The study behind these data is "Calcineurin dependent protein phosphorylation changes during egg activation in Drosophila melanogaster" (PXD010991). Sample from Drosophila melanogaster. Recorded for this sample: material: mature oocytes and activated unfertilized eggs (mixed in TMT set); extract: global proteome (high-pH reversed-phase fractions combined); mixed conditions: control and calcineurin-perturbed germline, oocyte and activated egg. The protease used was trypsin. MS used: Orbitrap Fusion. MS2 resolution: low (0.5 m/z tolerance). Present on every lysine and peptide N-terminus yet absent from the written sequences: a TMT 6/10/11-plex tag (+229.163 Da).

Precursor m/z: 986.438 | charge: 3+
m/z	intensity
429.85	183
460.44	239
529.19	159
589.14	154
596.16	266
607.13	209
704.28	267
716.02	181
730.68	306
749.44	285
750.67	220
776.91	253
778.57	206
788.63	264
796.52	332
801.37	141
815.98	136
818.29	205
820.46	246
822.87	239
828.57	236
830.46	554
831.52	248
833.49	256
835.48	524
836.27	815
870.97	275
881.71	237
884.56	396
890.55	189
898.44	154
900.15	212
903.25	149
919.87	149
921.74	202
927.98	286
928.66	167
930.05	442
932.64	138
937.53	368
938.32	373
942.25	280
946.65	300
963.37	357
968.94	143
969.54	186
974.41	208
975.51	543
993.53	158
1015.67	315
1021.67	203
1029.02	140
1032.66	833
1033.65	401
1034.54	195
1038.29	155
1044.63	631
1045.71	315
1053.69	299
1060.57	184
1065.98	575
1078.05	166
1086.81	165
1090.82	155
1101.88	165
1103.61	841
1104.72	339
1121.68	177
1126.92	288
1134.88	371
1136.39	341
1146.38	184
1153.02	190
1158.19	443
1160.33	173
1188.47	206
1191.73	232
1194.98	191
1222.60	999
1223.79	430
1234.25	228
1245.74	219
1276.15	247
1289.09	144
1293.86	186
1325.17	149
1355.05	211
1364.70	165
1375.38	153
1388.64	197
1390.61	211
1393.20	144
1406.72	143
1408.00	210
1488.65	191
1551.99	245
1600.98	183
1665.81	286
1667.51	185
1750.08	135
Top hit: GNQGGGQGFAGNNYNTGGGGQGGNM(+15.99)GGGNR
Match confidence: very high, 99%
PTMs: oxidation on M25
Theoretical neutral mass: 2956.2818 Da
Matched intensity: 23%
Cleavages seen: 10 of 29
Protein: Heterogeneous nuclear ribonucleoprotein 87F (Hrb87F, P48810)
Residues the ladder does not order: G1-G5, G6-Q7, G8-F9, G11-Y14, N15-T16, G20-Q21, G23-M25, G26-R30
Matched peaks: 460.44: y(5), 778.57: y(8), 828.57: b(7), 833.49: b(15)^2 or y(18)-H2O^2, 835.48: y(9), 927.98: y(20)^2, 963.37: y(10) or y(21)^2, 969.54: b(19)^2, 1032.66: b(9), 1033.65: b(9) iso1, 1060.57: y(12)-NH3, 1090.82: b(22)^2, 1103.61: b(10), 1104.72: b(10) iso1, 1158.19: y(25)^2, 1191.73: y(14), 1388.64: y(16)-H2O or b(13), 1406.72: y(16), 1665.81: b(15) or y(18)-H2O